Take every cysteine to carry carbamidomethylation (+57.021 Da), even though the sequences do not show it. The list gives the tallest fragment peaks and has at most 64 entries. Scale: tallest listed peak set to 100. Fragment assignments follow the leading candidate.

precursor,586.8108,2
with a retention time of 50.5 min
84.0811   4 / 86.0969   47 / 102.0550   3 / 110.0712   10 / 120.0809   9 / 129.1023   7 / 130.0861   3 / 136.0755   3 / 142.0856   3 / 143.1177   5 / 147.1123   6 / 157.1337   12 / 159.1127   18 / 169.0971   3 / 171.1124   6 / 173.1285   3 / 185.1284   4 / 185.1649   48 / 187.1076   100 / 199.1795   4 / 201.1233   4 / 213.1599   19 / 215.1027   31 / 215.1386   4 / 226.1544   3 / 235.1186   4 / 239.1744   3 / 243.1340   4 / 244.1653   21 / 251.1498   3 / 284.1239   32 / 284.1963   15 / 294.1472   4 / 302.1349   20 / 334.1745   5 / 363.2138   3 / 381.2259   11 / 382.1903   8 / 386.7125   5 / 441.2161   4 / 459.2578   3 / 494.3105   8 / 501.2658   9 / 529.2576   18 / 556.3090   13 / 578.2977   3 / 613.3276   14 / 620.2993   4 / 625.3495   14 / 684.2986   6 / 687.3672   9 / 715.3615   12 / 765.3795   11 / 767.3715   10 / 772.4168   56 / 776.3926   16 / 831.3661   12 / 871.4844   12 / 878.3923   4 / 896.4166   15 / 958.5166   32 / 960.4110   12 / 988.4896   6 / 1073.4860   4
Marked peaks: 147.11 = y1, 244.17 = y2, 381.23 = y3, 494.31 = y4, 625.35 = y5, 772.42 = y6, 386.71 = y6(2+), 871.48 = y7, 958.52 = y8, 215.10 = b2, 302.13 = b3, 129.10 = y1-H2O, 130.09 = y1-NH3, 226.15 = y2-H2O, 363.21 = y3-H2O, 284.12 = b3-H2O, 187.11 = a2, 578.30 = parent-NH3(2+), 235.12 = HP internal, 251.15 = LH internal, 334.17 = SVF internal, 382.19 = MLH internal, 529.26 = FMLH internal, 84.08 = K-NH3 immonium, 86.10 = L/I immonium, 110.07 = H immonium, 120.08 = F immonium
Top hit: DVSVFMLHPK
ID confidence: 0.99
Chemical formula: C54H85N13O14S
Calculated mass: 1171.6060 Da
Mass error: +0.9 ppm
Matched intensity: 59%
Cleavages seen: 8 of 9
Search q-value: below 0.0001
Protein: Threonine synthase (SMACR_08873, A0A8S8ZFR0)
Residues: 186-195
Taxon: Sordaria macrospora
Measured neutral mass: 1171.607 Da
Residues whose order the peaks leave open: D1-V2
Another precursor seems to contribute: VLEFDQFM[+15.9949]K, charge 2, m/z 586.79; its peaks: 213.16 = b2, 294.15 = y2, 441.22 = y3, 684.30 = y5, 831.37 = y6, 960.41 = y7

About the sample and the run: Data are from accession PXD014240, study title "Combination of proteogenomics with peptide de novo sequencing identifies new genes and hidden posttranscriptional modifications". Sample organism: Sordaria macrospora. Sample conditions: strain: R19027 (wild type); genotype: wild type; genome: PRJNA391581; material: mycelium; time: 7 days; medium: BMM liquid medium; method: trypsin digestion, pH 8. Proteins were cut into peptides with trypsin.